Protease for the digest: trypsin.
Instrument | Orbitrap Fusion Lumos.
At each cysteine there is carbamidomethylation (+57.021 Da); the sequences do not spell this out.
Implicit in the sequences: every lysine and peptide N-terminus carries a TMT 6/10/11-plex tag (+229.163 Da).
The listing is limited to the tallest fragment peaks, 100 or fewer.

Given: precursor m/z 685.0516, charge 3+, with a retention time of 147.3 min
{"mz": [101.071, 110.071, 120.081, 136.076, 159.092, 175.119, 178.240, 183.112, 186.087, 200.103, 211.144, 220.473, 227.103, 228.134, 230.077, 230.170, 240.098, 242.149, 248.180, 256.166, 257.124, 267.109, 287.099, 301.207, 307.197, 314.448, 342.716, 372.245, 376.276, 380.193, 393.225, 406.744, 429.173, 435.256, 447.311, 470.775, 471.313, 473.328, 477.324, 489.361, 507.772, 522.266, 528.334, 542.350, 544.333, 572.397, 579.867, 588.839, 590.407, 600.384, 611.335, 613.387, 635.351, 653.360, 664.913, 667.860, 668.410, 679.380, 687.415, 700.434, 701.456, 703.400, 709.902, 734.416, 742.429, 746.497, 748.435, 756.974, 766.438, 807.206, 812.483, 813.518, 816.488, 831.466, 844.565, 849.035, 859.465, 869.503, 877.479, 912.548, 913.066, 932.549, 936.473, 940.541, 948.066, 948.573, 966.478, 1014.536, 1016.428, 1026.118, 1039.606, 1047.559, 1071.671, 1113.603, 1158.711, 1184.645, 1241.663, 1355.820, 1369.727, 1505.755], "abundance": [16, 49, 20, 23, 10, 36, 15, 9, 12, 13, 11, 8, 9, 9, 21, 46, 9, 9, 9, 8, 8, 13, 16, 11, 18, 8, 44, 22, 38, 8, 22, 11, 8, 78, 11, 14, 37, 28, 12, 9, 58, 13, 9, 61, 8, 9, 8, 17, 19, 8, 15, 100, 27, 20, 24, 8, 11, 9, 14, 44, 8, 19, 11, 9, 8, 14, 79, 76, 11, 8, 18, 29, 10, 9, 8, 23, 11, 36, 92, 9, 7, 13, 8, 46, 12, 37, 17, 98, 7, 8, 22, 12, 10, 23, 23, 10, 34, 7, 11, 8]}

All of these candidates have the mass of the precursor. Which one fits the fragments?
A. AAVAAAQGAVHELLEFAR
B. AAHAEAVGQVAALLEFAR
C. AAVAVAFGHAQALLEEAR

The answer is A, AAVAAAQGAVHELLEFAR. The b and y ions that match come to 25 for A, 10 for B and 5 for C.

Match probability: 99%
Ion assignments: immonium Q (101.071); immonium H (110.071); immonium F (120.081); y1 (175.119); internal-QG (186.087); internal-AQ (200.103); internal-GAV (228.134); intact tag (230.170); internal-AVA (242.149); internal-AQG (257.124); internal-HE (267.109); b1 (301.207); b2 (372.245); internal-HEL (380.193); y3 (393.225); b3 (471.313); y8++ (507.772); y4 (522.266); b4 (542.350); b11++ (588.839); b5 (613.387); y5 (635.351); b12++ (653.360); precursor-NH3+++ (679.380); b13++ (709.902); y6 (748.435); b14++ (766.438); b7 (812.483); y7-H2O (859.465); b8 (869.503); y7 (877.479); a9 (912.548); b9 (940.541); y8 (1014.536); b10 (1039.606); y9 (1113.603); y10 (1184.645); y11 (1241.663); y12 (1369.727)